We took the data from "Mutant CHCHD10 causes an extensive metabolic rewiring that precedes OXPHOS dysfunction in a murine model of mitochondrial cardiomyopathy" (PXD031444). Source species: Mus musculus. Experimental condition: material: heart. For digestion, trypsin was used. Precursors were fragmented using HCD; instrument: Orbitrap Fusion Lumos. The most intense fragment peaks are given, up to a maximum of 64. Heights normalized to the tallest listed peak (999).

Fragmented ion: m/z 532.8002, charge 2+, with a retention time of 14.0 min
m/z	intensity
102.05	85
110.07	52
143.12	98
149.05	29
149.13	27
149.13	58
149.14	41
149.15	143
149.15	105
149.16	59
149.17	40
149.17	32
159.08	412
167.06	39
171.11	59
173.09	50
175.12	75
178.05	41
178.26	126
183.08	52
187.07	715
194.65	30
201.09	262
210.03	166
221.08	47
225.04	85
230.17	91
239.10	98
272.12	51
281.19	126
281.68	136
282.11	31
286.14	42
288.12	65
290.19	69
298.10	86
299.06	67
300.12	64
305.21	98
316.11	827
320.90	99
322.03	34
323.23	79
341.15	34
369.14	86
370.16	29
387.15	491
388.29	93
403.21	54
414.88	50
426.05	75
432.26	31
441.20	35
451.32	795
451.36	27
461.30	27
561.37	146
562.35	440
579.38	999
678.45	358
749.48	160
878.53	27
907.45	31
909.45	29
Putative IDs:
#1 DAEAVQK[+304.2071] (0.98)
Modifications: a TMTpro tag on K7
Theoretical neutral mass: 1063.5834 Da
Precursor error: +2.3 ppm
Backbone bonds with an ion: 5 of 6
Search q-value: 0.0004
Protein match: Mitochondrial import receptor subunit TOM20 homolog (Tomm20, Q9DCC8)
Position in protein: 62-68
Precursor neutral mass: 1063.586 Da
Residues whose order the peaks leave open: D1-A2
Peaks accounted for: y1 (451.32), y2 (579.38), y3 (678.45), y4 (749.48), y5 (878.53), b2 (187.07), b3 (316.11), b4 (387.15), y2-H2O (561.37), y2-NH3 (562.35), b3-H2O (298.10), b4-H2O (369.14), a2 (159.08), a3 (288.12), internal AV-CO (143.12), internal AV (171.11), internal AE-CO (173.09), internal AE-H2O (183.08), internal AE (201.09), internal AEA (272.12), immonium E (102.05), intact tag (305.21)